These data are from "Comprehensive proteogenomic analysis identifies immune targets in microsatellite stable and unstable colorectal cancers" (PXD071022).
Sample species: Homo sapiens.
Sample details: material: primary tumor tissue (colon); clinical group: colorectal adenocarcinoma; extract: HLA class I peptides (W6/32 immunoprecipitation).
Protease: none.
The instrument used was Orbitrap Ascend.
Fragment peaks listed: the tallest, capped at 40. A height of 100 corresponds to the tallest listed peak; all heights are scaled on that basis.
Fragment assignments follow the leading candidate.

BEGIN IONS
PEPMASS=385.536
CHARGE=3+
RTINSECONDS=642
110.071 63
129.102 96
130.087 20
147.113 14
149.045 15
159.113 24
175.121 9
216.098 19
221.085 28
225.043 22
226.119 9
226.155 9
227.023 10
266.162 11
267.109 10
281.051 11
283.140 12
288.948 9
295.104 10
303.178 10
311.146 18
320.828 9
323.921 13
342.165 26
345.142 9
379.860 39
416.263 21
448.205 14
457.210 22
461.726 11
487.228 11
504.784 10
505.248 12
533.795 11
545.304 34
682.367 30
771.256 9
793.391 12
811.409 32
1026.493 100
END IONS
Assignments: 1026.49: y(8), 110.07: H immonium, 379.86: precursor-NH3 3+, 545.30: y(4), 811.41: y(6), 682.37: y(5), 416.26: y(3), 216.10: int SQ, 793.39: y(6)-H2O, 461.73: y(7)-NH3 2+, 267.11: int EH, 345.14: int SQE
Candidate: KSQEHEQRL
Est. probability: 0.99
Close rivals: -
Elemental formula: C47H79N17O17
Theoretical neutral mass: 1153.5840 Da
Intensity explained: 44%
Bonds covered: 5 of 8
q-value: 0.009
Protein match: Cytoskeleton-associated protein 4 (CKAP4, Q07065)
Position in protein: 440-448
Organism: Homo sapiens